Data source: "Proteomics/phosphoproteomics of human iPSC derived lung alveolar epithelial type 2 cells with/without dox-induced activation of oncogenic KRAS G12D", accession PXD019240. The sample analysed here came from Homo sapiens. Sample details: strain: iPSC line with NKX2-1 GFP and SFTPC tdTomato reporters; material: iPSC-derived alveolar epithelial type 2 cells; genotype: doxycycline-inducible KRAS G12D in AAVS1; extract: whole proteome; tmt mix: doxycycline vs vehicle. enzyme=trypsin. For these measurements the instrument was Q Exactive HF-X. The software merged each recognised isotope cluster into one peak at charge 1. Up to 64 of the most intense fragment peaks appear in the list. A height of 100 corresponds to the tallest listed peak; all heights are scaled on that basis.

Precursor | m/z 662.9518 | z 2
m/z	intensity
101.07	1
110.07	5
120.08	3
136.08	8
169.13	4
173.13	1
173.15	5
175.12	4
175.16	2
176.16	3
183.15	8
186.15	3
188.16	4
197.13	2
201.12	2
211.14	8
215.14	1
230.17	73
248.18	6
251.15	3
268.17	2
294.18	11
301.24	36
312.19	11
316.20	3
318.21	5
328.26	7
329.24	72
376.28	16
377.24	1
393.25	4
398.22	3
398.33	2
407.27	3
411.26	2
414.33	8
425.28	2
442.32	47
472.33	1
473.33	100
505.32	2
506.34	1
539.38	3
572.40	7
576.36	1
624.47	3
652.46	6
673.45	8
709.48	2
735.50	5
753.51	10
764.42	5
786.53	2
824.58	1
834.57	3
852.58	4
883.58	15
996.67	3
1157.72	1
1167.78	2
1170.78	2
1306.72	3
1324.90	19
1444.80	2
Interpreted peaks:
473.33,y2
230.17,cleaved tag
329.24,b1
442.32,b2
301.24,a1
1324.90,precursor
376.28,y1
883.58,y6
312.19,int(PIT)
294.18,int(PIT-H2O)
753.51,b5
673.45,y4
211.14,int(LP)
183.15,int(LP-CO)
414.33,a2
572.40,y3
652.46,b4
735.50,b5-H2O
852.58,b6
169.13,int(VP-CO)
539.38,b3
834.57,b6-H2O
624.47,a4
996.67,y7
197.13,int(VP)
786.53,y5
411.26,int(PITV)
425.28,int(LPIT)
201.12,int(TV)
824.58,a6
215.14,int(IT)
173.13,int(TV-CO)
Suggested sequence: [TMT6plex]-VLPITVPK[TMT6plex] - near certain, 99%
Modifications: a TMT 6/10/11-plex tag on the N-terminus and a TMT 6/10/11-plex tag on K8
Calculated monoisotopic mass: 1323.8896 Da
Matched intensity: 83%
Cleavages seen: 7 of 7
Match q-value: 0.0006
Taxon: Homo sapiens
Order taken from the database: none